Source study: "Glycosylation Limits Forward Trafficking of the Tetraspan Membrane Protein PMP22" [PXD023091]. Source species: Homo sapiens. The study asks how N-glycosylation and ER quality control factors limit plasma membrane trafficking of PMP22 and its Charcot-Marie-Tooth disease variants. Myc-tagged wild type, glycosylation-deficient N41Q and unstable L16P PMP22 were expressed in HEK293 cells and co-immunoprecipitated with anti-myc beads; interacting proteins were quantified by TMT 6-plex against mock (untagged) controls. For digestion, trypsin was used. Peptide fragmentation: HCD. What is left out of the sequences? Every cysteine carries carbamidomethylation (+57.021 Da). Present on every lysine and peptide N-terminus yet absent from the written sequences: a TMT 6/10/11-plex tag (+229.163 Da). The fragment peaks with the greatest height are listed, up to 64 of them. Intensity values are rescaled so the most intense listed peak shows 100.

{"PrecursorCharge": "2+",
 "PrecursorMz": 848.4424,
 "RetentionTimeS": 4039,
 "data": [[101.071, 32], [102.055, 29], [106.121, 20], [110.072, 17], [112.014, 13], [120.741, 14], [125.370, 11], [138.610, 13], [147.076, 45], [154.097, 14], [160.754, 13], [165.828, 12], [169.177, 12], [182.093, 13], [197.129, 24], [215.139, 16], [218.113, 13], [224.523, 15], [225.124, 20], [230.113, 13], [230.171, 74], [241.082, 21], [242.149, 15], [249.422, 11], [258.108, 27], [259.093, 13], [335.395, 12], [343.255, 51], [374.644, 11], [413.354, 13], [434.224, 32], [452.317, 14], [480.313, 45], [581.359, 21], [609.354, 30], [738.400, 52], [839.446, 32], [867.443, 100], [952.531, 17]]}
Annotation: 101.071 (Imm-Q), 102.055 (Imm-E), 110.072 (Imm-H), 147.076 (y1+), 218.113 (y2+), 230.113 (int. QE-CO), 230.171 (cleaved tag), 241.082 (int. EE-H2O), 242.149 (int. IQ), 258.108 (int. QE), 259.093 (int. EE), 343.255 (b1+), 452.317 (a2+), 480.313 (b2+), 581.359 (a3+), 609.354 (b3+), 738.400 (b4+), 839.446 (a5+), 867.443 (b5+)
Call: LHEEEIQELQAQ - almost certain, 99%
Mods: only the fixed ones
Theoretical neutral mass: 1694.8678 Da
Precursor mass error: +1.4 ppm
Share of listed intensity explained: 68%
Cleavages seen: 7 of 11
Source protein: Vimentin (VIM, P08670)
Protein positions: 237-248
Taxon: Homo sapiens
Neutral mass: 1694.870 Da